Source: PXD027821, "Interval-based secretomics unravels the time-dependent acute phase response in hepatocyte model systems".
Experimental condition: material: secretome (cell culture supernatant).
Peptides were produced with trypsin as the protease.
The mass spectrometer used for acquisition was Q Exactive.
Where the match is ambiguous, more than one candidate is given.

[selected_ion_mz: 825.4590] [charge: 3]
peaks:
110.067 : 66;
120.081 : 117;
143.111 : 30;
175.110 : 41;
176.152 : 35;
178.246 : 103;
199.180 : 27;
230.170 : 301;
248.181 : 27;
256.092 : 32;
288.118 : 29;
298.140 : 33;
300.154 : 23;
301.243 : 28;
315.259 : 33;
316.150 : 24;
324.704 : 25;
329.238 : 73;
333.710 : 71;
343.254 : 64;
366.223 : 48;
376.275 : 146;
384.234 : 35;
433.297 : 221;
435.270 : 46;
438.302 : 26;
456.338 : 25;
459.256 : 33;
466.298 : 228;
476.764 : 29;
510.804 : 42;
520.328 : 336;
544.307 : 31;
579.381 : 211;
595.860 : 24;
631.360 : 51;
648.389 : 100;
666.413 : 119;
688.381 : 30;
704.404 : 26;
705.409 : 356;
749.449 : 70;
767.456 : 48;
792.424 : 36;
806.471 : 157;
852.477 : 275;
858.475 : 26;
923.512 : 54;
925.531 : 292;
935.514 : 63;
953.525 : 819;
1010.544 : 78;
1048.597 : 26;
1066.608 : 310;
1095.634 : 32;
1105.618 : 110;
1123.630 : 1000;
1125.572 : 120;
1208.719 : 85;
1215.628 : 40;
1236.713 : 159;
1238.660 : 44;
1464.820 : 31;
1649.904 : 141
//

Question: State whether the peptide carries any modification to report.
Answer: Yes, this peptide carries a TMT 6/10/11-plex tag on the N-terminus and a TMT 6/10/11-plex tag on K20.

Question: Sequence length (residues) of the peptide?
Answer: Peptide length = 20 residues.

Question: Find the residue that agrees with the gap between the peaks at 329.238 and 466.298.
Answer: The observed gap, 137.060, agrees with the residue mass of histidine (H), 137.059.

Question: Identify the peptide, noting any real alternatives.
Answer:
#1 [TMT6plex]-VHLSTGELGIIDSAFGQSGK[TMT6plex]	confident

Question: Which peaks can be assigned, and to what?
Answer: 120.081 = imm. F, 230.170 = tag ion, 288.118 = int TGE, 298.140 = int IDS-H2O, 300.154 = int GEL, 301.243 = a1, 316.150 = int IDS, 329.238 = b1, 333.710 = b4²⁺, 376.275 = y1, 384.234 = b5²⁺, 433.297 = y2, 438.302 = a2, 466.298 = b2, 520.328 = y3, 579.381 = b3, 631.360 = y4-NH3, 648.389 = y4, 666.413 = b4, 688.381 = y5-NH3, 705.409 = y5, 749.449 = b5-H2O, 767.456 = b5, 806.471 = b6-H2O, 852.477 = y6, 923.512 = y7, 925.531 = a7, 935.514 = b7-H2O, 953.525 = b7, 1010.544 = y8, 1048.597 = b8-H2O, 1066.608 = b8, 1095.634 = a9, 1105.618 = b9-H2O, 1123.630 = b9, 1125.572 = y9, 1208.719 = a10, 1236.713 = b10, 1238.660 = y10, 1464.820 = b12

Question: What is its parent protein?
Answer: Selenocysteine-specific elongation factor (EEFSEC, P57772), residues 508 to 527.